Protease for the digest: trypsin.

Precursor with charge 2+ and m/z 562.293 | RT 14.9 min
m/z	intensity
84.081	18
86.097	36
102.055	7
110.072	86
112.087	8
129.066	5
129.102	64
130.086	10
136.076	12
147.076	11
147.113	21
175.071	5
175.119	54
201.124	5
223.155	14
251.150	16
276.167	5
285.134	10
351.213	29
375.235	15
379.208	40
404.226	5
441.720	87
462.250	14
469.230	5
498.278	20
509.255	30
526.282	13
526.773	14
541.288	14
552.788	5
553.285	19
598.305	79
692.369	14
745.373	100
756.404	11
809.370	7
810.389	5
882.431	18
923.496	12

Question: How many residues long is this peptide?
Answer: Residue count: 10.

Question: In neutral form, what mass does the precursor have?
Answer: Multiplying (m/z − 1.00728) by 2 gives a neutral mass of 1122.571 Da.

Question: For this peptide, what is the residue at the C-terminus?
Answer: That is arginine (R).

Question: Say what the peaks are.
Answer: 86.097: immonium L/I, 110.072: immonium H, 112.087: immonium R-NH3, 129.066: b2, 175.119: y1, 223.155: internal LH-CO, 251.150: internal LH, 276.167: y2, 285.134: internal HF, 351.213: a4, 379.208: b4, 404.226: y3, 441.720: y7 2+, 498.278: a5, 526.282: b5, 526.773: y9 2+, 541.288: y4, 553.285: precursor-H2O 2+, 598.305: y5, 745.373: y6, 882.431: y7

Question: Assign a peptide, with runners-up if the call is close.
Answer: AGLHFGHQTR - confident, 99%

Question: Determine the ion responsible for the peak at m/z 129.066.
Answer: That's b2 at m/z 129.066, in other words the first 2 residues (AG), charge 1+.

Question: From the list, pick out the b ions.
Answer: b2, b4 and b5.

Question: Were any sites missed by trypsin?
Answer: None were missed.

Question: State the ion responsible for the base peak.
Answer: The identity of the m/z 745.373 peak is y6: the last 6 residues (FGHQTR), charge 1+.